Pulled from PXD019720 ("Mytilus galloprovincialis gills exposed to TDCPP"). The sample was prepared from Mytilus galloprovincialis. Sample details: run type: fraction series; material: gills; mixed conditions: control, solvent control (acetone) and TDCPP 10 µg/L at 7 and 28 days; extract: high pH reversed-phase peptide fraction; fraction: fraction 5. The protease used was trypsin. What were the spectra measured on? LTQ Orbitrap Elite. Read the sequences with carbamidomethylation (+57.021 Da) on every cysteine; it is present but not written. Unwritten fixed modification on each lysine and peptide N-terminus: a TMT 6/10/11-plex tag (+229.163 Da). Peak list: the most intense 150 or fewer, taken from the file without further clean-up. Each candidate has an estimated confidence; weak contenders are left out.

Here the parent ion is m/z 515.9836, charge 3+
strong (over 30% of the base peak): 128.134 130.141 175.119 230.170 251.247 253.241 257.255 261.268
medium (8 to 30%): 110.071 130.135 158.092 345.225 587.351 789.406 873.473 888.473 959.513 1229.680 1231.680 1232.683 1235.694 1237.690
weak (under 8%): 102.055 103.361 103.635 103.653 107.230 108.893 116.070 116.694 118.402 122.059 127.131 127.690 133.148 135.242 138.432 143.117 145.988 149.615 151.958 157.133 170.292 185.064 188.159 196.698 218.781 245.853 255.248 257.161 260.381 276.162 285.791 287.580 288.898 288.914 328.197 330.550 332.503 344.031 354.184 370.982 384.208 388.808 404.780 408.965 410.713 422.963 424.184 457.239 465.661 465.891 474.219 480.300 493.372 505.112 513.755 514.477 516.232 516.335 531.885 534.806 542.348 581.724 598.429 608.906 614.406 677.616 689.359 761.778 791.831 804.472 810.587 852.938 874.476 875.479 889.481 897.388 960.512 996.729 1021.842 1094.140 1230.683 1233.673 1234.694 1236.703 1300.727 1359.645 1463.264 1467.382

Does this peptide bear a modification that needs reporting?
No, nothing to report.

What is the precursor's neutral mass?
It comes to 1544.929 Da, via (m/z − 1.00728) × 3.

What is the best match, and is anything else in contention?
1. KAVSDLEAVR (confidence 0.99)

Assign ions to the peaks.
y1+ 175.119
y3+ 345.225
y5+ 587.351
y7+ 789.406
y8+ 888.473
y9+ 959.513
b5++ 480.300
y1-NH3+ 158.092
y2-NH3+ 257.161
y3-NH3+ 328.197
y4-NH3+ 457.239
imm(E) 102.055
intact tag 230.170
tag reporter 127.131
tag reporter 128.134
tag reporter 130.135
tag reporter 130.141
y8+ iso1 889.481
y9+ iso1 960.512